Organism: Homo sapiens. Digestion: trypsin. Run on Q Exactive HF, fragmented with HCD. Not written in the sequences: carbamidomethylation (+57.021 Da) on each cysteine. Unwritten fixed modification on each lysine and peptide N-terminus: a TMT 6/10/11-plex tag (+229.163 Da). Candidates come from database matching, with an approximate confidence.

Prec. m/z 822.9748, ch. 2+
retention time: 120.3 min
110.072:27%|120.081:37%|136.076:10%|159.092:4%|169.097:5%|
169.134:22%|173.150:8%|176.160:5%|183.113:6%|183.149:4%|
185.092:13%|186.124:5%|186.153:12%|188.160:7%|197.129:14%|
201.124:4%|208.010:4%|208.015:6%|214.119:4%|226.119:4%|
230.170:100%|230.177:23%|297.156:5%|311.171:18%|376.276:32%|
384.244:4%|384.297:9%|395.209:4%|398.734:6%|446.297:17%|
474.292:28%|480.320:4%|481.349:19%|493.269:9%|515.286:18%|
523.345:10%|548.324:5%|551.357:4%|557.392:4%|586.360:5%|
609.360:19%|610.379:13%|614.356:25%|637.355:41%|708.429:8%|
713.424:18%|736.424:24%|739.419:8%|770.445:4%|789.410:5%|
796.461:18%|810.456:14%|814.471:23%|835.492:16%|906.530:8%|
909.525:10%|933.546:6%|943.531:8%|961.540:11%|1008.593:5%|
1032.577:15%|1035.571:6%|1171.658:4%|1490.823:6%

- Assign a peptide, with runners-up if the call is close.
  PFYVVAESFK 0.99

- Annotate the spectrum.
  120.081 is immonium F | 136.076 is immonium Y | 230.170 is whole tag | 376.276 is y1 | 446.297 is a2 | 474.292 is b2 | 523.345 is y2 | 609.360 is a3 | 610.379 is y3 | 637.355 is b3 | 708.429 is a4 | 736.424 is b4 | 739.419 is y4 | 810.456 is y5 | 835.492 is b5 | 906.530 is b6 | 909.525 is y6 | 1008.593 is y7 | 1035.571 is b7 | 1171.658 is y8

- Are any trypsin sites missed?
  Missed sites: 0.